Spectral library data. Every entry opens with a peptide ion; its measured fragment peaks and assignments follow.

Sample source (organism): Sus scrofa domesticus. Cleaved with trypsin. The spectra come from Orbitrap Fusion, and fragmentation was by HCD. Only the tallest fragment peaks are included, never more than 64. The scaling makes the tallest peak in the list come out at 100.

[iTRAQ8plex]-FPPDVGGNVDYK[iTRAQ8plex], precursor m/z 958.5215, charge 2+
110.071; 32,
136.076; 14 [imm. Y],
139.087; 27,
141.093; 48,
143.101; 32,
145.100; 13,
145.111; 22,
147.110; 42,
149.116; 20,
155.081; 7,
157.097; 14,
158.081; 16,
159.104; 20,
161.111; 16,
163.111; 15,
169.098; 10,
173.461; 13,
175.120; 20,
201.182; 45,
203.184; 48,
205.190; 30,
213.087; 8,
219.191; 27,
221.194; 35,
223.202; 17,
253.079; 15,
255.085; 7,
284.124; 13,
286.087; 11,
304.096; 8,
304.225; 15,
305.207; 40,
310.142; 15 [PPD internal],
375.135; 11,
381.214; 10,
404.277; 7,
409.210; 10 [PPDV internal],
424.282; 43 [a1+],
433.267; 8,
442.268; 20,
451.315; 49 [y1+],
452.276; 100 [b1+],
488.286; 8,
548.367; 7,
555.352; 9,
614.380; 39 [y2+],
637.291; 10,
714.376; 22,
729.403; 13 [y3+],
732.885; 24 [y11++],
736.366; 10,
827.475; 7,
851.390; 36,
894.423; 11,
926.525; 11,
1027.568; 9,
1056.562; 11 [y7+],
1112.592; 9,
1155.632; 10 [y8+],
1160.557; 17,
1367.727; 7,
1368.711; 7,
1464.762; 23 [y11+],
1612.881; 9
Match probability: 99%

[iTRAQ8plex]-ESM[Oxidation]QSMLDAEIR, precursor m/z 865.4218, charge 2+
110.071; 6,
139.087; 8,
141.093; 16,
143.101; 16,
145.100; 6,
145.110; 7,
147.110; 16,
149.116; 9,
157.097; 8,
158.081; 8,
158.093; 6 [y1-NH3+],
159.104; 12,
175.119; 49 [y1+],
201.181; 26,
203.184; 28,
205.191; 15,
219.190; 13,
221.195; 17,
223.202; 6,
271.175; 14 [y2-NH3+],
288.203; 77 [y2+],
304.226; 6,
305.209; 16,
348.250; 6,
404.277; 8,
406.256; 9 [a1+],
434.251; 61 [b1+],
451.318; 10,
488.283; 89 [y4+],
493.288; 9 [a2+],
503.275; 6 [b2-H2O+],
521.285; 17 [b2+],
603.308; 11 [y5+],
604.320; 10,
716.399; 9 [y6+],
732.373; 9,
790.900; 7,
791.401; 8,
819.414; 6 [b5-CH4SO+],
824.405; 9,
824.919; 10,
833.423; 100 [precursor-CH4SO++],
847.441; 12 [y7+],
934.466; 18 [y8+],
950.457; 6 [b6-CH4SO+],
1062.518; 10 [y9+],
1063.539; 10 [b7-CH4SO+],
1119.560; 14,
1145.563; 12 [y10-CH4SO+],
1178.572; 22 [b8-CH4SO+],
1214.579; 6,
1232.593; 42 [y11-CH4SO+],
1242.574; 6 [b8+],
1343.622; 7,
1344.626; 7,
1361.638; 49,
1378.629; 9,
1425.654; 8,
1447.664; 7,
1448.646; 5,
1519.751; 13,
1520.726; 9,
1521.719; 10,
1523.723; 6
Match probability: 99%

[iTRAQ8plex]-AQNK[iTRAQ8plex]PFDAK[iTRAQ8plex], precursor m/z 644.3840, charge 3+
139.087; 17,
141.094; 29,
143.101; 35,
145.100; 10,
145.110; 23,
147.110; 34,
149.117; 20,
157.097; 12,
159.104; 20,
161.111; 18,
163.111; 10,
188.111; 6,
201.182; 81,
203.184; 79,
205.190; 41,
217.135; 8,
219.193; 50,
221.195; 49,
223.201; 24,
254.149; 7,
304.227; 7,
305.208; 41 [tag ion],
348.253; 7 [a1+],
360.156; 13,
376.246; 57 [b1+],
388.282; 10,
393.260; 100,
412.279; 7,
419.251; 18,
420.249; 6,
426.278; 16,
435.224; 7,
451.314; 32 [y1+],
503.317; 11,
504.304; 26 [b2+],
508.284; 8,
511.829; 18,
522.351; 42 [y2+],
525.826; 27 [b4++],
530.319; 8,
538.852; 10,
547.348; 14,
552.851; 8,
617.359; 7,
618.348; 35 [b3+],
635.375; 25,
637.378; 17 [y3+],
705.400; 20 [b7++],
746.444; 19,
784.453; 11 [y4+],
813.973; 27,
832.465; 7,
855.965; 6,
856.476; 8,
881.501; 49 [y5+],
893.022; 6,
894.013; 7,
981.561; 13,
982.566; 16,
985.512; 14,
1105.600; 11,
1143.613; 7,
1147.620; 10,
1322.737; 11
Match probability: 99%

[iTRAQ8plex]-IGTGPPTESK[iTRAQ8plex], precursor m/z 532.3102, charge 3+
127.087; 8 [GP-CO internal],
139.087; 8,
141.066; 6,
141.094; 21,
143.102; 17,
145.100; 7,
145.110; 8,
147.110; 23,
149.117; 7,
153.108; 10,
155.082; 7 [GP internal],
157.097; 7,
158.081; 5,
159.104; 11,
161.111; 5,
163.111; 5,
171.113; 5,
201.181; 24,
203.184; 34,
205.191; 12,
209.650; 5,
219.191; 21,
221.194; 30,
223.201; 9,
253.079; 6,
278.150; 8,
279.679; 15,
305.207; 36,
308.190; 18,
376.224; 8,
390.298; 9 [a1+],
418.293; 47 [b1+],
420.236; 15,
433.247; 5 [y5++],
451.314; 54 [y1+],
472.769; 6 [y6-H2O++],
475.314; 20 [b2+],
481.775; 12 [y6++],
524.237; 11,
526.244; 7,
538.346; 37 [y2+],
548.369; 6 [a3+],
558.351; 12 [b3-H2O+],
564.399; 7,
576.362; 14 [b3+],
589.342; 11,
605.390; 6 [a4+],
607.333; 10,
615.373; 22 [b4-H2O+],
632.382; 5,
633.383; 100 [b4+],
636.396; 9,
649.379; 7 [y3-H2O+],
667.389; 14 [y3+],
671.274; 8,
673.277; 7,
678.368; 9,
693.444; 5,
768.438; 14 [y4+],
778.423; 15,
806.426; 15,
807.408; 6,
847.479; 12 [y5-H2O+],
865.490; 23 [y5+]
Match probability: 99%